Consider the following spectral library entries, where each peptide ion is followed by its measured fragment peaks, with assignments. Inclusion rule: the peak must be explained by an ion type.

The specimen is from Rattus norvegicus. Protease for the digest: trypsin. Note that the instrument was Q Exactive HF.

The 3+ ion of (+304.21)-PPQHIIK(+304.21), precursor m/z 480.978
110.071:100.0 [H immonium]
627.378:91.3 [b3]
564.404:53.5 [y2]
764.437:32.4 [b4]
451.320:30.7 [y1]
305.214:20.9 [whole tag]
677.488:19.2 [y3]
599.383:15.8 [a3]
736.442:10.9 [a4]
814.547:8.7 [y4]
223.155:7.0 [internal-HI-CO]
877.521:5.7 [b5]
402.265:5.2 [b1]
747.410:4.3 [b4-NH3]
251.150:3.9 [internal-HI]
849.527:3.5 [a5]
499.320:3.5 [b2]
1039.659:2.6 [y6]
990.606:1.9 [b6]
471.325:1.4 [a2]
1440.927:1.4 [parent]
374.272:1.1 [a1]
Posterior probability: 99%

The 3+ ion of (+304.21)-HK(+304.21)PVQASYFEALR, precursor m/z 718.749
1280.660:100.0 [y11]
874.576:32.1 [b2]
1712.967:26.3 [y12]
110.071:25.5 [H immonium]
305.214:23.2 [whole tag]
175.119:21.1 [y1]
442.273:19.5 [b1]
1084.542:18.6 [y9]
956.484:15.0 [y8]
414.278:9.5 [a1]
359.240:9.5 [y3]
1795.999:8.9 [b10]
1198.755:8.4 [b5]
846.580:8.0 [a2]
885.445:7.9 [y7]
1356.825:7.0 [b7]
1070.697:5.8 [b4]
1501.877:5.7 [b8-H2O]
1666.952:5.2 [b9]
136.076:5.1 [Y immonium]
798.418:4.5 [y6]
Posterior probability: 99%

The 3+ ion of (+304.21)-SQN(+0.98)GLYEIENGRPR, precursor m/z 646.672
1938.000:100.0 [parent]
1303.675:66.7 [y11]
805.437:39.0 [b5]
692.353:38.8 [b4]
136.076:33.3 [Y immonium]
841.463:22.0 [y7]
599.337:17.9 [y5]
635.332:17.0 [b3]
711.353:16.2 [y6-NH3]
1116.543:15.4 [y9-NH3]
272.172:15.3 [y2]
1133.568:14.5 [y9]
953.480:14.4 [y8-NH3]
824.437:14.3 [y7-NH3]
1097.544:12.9 [b7]
728.380:12.3 [y6]
970.507:11.9 [y8]
582.310:11.2 [y5-NH3]
175.119:9.7 [y1]
777.442:9.4 [a5]
968.501:8.4 [b6]
1286.651:8.1 [y11-NH3]
1418.708:6.2 [y12]
293.113:5.3 [internal-YE]
1401.677:5.0 [y12-NH3]
392.246:4.6 [b1]
1666.834:4.4 [b12]
1546.760:4.1 [y13]
520.305:3.9 [b2]
468.267:3.7 [y4-NH3]
255.145:3.6 [y2-NH3]
1529.733:3.4 [y13-NH3]
305.214:3.4 [whole tag]
112.087:3.3 [R-NH3 immonium]
485.294:3.1 [y4]
Posterior probability: 99%

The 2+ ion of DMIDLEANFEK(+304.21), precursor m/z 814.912
451.320:100.0 [y1]
580.363:87.7 [y2]
912.511:80.1 [y5]
219.080:78.8 [a2]
247.075:75.3 [b2]
727.432:74.3 [y3]
841.474:74.1 [y4]
475.186:52.3 [b4]
1041.555:42.0 [y6]
229.118:33.3 [internal-ID]
360.159:31.4 [b3]
305.215:27.0 [whole tag]
201.123:26.0 [internal-ID-CO]
120.081:18.1 [F immonium]
1024.536:17.5 [y6-NH3]
358.161:17.1 [internal-DLE]
562.353:14.1 [y2-H2O]
1269.663:13.7 [y8]
895.486:13.3 [y5-NH3]
824.442:12.6 [y4-NH3]
1154.640:11.0 [y7]
243.134:9.6 [internal-LE]
588.270:7.4 [b5]
429.198:6.9 [internal-DLEA]
717.313:6.3 [b6]
1252.644:5.7 [y8-NH3]
342.203:5.6 [internal-IDL]
186.087:5.2 [internal-AN]
215.139:5.2 [internal-LE-CO]
342.152:5.0 [b3-H2O]
457.177:4.8 [b4-H2O]
560.275:4.5 [a5]
Posterior probability: 99%